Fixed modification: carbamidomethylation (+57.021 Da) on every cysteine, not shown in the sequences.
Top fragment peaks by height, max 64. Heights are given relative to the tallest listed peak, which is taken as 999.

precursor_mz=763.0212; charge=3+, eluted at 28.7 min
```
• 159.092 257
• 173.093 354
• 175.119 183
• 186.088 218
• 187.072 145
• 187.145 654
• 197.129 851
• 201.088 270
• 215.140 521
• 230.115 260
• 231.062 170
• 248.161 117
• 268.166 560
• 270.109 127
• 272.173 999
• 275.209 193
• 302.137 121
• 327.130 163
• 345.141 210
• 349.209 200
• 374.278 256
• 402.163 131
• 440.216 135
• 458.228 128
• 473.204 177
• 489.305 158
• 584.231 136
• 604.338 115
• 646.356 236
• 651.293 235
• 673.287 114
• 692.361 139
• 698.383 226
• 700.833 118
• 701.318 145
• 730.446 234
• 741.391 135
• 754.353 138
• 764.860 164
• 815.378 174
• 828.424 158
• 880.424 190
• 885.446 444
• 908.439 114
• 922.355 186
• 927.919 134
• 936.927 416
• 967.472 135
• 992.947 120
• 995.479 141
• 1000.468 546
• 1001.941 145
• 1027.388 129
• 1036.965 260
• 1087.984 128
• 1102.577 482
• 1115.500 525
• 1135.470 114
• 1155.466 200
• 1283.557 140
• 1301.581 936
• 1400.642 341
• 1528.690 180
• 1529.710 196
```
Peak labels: 275.209 (y2 +KK), 374.278 (y3 +V), 489.305 (y4 +D), 604.338 (y5 +D), 741.391 (y6 +H), 828.424 (y7 +S), 885.446 (y8 +G), 1000.468 (y9 +D), 1115.500 (y10 +D), 1301.581 (y11 +W), 651.293 (y11^2+), 1400.642 (y12 +V), 700.833 (y12^2+), 764.860 (y14^2+ +GA), 815.378 (y15^2+ +T), 936.927 (y18^2+ +GGE), 1036.965 (y20^2+ +AE), 215.140 (b2 +LT), 1283.557 (y11-18), 927.919 (y18-18^2+), 197.129 (b2-18), 268.166 (b3-18), 187.145 (a2), 173.093 (int TA), 187.072 (int EG), 201.088 (int AE), 230.115 (int TGA), 231.062 (int DD), 302.137 (int TAE), 345.141 (int GGET), 458.228 (int DDVK), 159.092 (immonium W)
Best hit: LTAEGGETGAVWDDGSHDDVKK (confidence 99%)
Calculated mass: 2286.0400 Da; Intensity explained: 61%; Bond coverage: 15 of 21; Observed mass: 2286.042 Da; Stretches of unproven order: L1-T2, A3-E4, G5-E7, G9-A10

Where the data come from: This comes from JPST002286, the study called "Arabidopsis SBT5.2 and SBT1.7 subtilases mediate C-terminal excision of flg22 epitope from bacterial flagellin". The sample: organism: Arabidopsis thaliana; strain: Columbia; material: submerged culture medium; genotype: wild type; medium: B5 liquid medium with 1% sucrose; extract: Lys-C/trypsin digest. The peptides result from digestion with trypsin. The measurements used Q Exactive as the mass spectrometer and HCD for fragmentation.